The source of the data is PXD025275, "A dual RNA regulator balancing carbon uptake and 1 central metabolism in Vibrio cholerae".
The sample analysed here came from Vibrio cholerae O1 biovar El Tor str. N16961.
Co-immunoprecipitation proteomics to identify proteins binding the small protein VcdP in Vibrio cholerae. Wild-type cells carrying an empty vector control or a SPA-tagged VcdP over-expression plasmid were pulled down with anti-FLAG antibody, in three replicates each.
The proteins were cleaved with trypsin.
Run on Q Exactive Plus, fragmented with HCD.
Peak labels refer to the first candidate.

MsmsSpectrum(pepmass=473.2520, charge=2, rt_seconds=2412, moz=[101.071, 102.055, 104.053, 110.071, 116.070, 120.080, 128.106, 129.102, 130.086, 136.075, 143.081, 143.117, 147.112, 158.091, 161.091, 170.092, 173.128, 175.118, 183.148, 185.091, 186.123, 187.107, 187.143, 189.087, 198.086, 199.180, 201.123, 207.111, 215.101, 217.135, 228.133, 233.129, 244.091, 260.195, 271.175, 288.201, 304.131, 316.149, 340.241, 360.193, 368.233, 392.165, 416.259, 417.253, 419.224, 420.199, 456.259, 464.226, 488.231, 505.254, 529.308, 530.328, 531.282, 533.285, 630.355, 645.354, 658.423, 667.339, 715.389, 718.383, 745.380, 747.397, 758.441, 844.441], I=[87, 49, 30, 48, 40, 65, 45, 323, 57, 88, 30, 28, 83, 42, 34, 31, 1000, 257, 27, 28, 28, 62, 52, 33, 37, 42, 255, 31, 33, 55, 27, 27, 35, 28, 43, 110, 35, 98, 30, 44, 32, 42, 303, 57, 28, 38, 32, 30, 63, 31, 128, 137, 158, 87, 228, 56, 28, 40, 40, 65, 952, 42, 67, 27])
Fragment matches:
175.118	y1 +R
288.201	y2 +I
416.259	y4 +GA
531.282	y5 +D
630.355	y6 +V
745.380	y7 +D
844.441	y8 +V
201.123	b2 +TV
316.149	b3 +D
158.091	y1-NH3
271.175	y2-NH3
173.128	a2
187.107	internal VD-CO
215.101	internal VD
244.091	internal DGA
Proposed peptide: TVDVDGAIR [near certain, 99%]
Mods: none | Elemental formula: C39H68N12O15 | Calculated mass: 944.4927 Da | Precursor error: -3.4 ppm | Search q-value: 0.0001 | Protein: Metal-dependent carboxypeptidase (VC_1414, Q9KS46) | Protein positions: 465-473 | Order taken from the database: G6-A7